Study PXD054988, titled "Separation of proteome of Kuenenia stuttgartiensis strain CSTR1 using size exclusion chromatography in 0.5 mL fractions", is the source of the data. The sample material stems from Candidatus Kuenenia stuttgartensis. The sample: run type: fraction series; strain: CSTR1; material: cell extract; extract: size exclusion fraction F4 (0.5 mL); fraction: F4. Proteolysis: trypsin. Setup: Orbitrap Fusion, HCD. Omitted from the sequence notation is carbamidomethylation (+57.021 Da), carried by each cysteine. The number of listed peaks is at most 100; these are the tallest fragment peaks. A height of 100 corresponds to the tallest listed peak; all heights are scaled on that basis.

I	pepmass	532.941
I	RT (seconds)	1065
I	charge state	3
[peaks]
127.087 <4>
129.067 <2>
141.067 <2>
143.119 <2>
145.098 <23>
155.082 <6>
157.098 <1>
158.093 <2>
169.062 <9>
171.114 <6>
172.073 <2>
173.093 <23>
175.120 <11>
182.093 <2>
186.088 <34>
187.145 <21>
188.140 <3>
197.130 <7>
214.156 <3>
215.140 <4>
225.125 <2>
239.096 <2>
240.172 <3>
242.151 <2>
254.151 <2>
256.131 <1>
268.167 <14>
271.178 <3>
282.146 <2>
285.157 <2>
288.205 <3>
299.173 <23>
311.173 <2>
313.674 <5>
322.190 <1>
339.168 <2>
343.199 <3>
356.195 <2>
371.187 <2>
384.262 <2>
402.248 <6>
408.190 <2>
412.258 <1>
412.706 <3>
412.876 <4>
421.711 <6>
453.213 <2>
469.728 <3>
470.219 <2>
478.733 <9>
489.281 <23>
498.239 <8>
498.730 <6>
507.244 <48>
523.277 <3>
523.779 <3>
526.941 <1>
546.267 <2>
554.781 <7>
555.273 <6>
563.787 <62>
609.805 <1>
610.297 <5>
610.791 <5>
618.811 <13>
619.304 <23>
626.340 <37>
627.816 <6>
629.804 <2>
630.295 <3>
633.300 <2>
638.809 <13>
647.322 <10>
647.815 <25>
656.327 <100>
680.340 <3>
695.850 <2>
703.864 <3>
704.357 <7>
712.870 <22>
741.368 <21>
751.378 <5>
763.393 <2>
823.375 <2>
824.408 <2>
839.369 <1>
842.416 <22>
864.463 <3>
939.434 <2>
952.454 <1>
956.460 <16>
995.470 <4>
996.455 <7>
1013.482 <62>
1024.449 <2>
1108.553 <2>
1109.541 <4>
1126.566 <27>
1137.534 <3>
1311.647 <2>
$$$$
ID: ATIGQLGNTDHSNIR
Match confidence: confident, 99%
Competing matches: none close
Monoisotopic mass: 1595.8016 Da
Explained intensity: 88%
Bonds covered: 14 of 14
Organism: Kuenenia stuttgartiensis
Observed mass: 1595.801 Da
Stretches of unproven order: none
Matched peaks:
y12(2+): 656.327
y10(2+): 563.787
y9: 1013.482
y9(2+): 507.244
y5: 626.340
int GQ: 186.088
y10: 1126.566
y12-NH3(2+): 647.815
a2: 145.098
int IGQ: 299.173
y11-NH3(2+): 619.304
b2: 173.093
y4: 489.281
y13(2+): 712.870
y7: 842.416
int TI-CO: 187.145
y6: 741.368
y8: 956.460
b3-H2O: 268.167
y11-H2O(2+): 618.811
y1: 175.120
y12-H2O(2+): 647.322
y8(2+): 478.733
y9-H2O(2+): 498.239
int TI-H2O: 197.130
b11(2+): 554.781
y9-NH3: 996.455
y13-NH3(2+): 704.357
y9-NH3(2+): 498.730
b2-H2O: 155.082
y11(2+): 627.816
int IG: 171.114
y3: 402.248
y10-NH3(2+): 555.273
y7(2+): 421.711
y5(2+): 313.674
y9-H2O: 995.470
int TI: 215.140
y10-NH3: 1109.541
y2: 288.205
int QL-CO: 214.156
y2-NH3: 271.178
y13-H2O(2+): 703.864
y8-H2O(2+): 469.728
b4: 343.199
y7-H2O(2+): 412.706
int LGN: 285.157
int GN: 172.073
y6(2+): 371.187
y7-H2O: 824.408
b11: 1108.553
int IG-CO: 143.119
y8-NH3: 939.434
y1-NH3: 158.093
y8-NH3(2+): 470.219
int GQLG: 356.195
y12: 1311.647
b11-NH3(2+): 546.267
int QL: 242.151
y14(2+): 763.393
parent-H2O(3+): 526.941
int IGQL: 412.258